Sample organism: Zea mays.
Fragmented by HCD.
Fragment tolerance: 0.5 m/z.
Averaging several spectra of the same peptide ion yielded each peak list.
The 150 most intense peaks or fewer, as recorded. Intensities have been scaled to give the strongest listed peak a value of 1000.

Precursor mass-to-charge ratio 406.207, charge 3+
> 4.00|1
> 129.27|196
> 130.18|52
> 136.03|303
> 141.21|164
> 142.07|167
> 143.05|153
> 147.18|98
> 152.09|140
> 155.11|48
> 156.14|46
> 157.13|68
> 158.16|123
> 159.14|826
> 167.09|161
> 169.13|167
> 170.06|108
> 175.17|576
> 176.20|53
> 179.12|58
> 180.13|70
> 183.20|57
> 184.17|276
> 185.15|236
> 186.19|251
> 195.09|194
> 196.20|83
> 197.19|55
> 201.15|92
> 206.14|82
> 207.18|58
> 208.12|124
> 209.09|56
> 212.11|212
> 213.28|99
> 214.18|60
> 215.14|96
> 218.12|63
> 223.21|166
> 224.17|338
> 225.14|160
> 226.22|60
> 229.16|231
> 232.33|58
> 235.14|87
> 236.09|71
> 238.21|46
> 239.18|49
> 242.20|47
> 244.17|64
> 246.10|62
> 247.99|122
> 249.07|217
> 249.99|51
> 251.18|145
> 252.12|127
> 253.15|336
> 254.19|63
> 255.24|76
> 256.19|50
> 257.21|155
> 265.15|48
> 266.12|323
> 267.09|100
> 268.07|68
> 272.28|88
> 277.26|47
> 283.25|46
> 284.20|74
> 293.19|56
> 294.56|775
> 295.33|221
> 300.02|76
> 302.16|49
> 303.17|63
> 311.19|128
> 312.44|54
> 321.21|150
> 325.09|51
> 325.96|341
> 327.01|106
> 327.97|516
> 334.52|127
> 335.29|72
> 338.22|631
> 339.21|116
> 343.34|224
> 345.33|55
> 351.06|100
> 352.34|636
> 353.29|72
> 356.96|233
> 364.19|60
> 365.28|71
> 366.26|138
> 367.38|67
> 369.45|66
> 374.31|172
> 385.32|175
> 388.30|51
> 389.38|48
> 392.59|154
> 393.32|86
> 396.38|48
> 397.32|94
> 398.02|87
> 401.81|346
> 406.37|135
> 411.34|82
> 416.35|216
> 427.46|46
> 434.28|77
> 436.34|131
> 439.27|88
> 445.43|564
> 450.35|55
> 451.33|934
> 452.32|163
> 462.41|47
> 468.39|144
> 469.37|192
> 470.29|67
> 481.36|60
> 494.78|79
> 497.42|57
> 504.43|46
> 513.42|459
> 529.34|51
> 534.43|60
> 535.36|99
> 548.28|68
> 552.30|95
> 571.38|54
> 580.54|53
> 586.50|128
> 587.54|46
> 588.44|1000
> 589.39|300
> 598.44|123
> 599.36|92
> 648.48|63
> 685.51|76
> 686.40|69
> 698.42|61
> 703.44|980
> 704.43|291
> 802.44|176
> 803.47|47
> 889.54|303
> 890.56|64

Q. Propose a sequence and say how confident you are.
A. NNVSVDHLYR, probability 99%

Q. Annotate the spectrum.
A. y4 (588.44), y5 (703.44), y3 (451.33), y5 2+ (352.34), y2 (338.22), y1 (175.17), y7 2+ (445.43), y6 2+ (401.81), imm Y (136.03), y7 (889.54), y4 iso1 (589.39), y5 iso1 (704.43), b2 (229.16), b2-NH3 (212.11), y6 (802.44), y3 iso1 (452.32), y2-NH3 (321.21), b3-NH3 (311.19), y1-NH3 (158.16), a2 (201.15), y8 2+ (494.78), y3-NH3 (434.28), y1-H2O (157.13), y7 iso1 (890.56), y4-NH3 (571.38), y6 iso1 (803.47)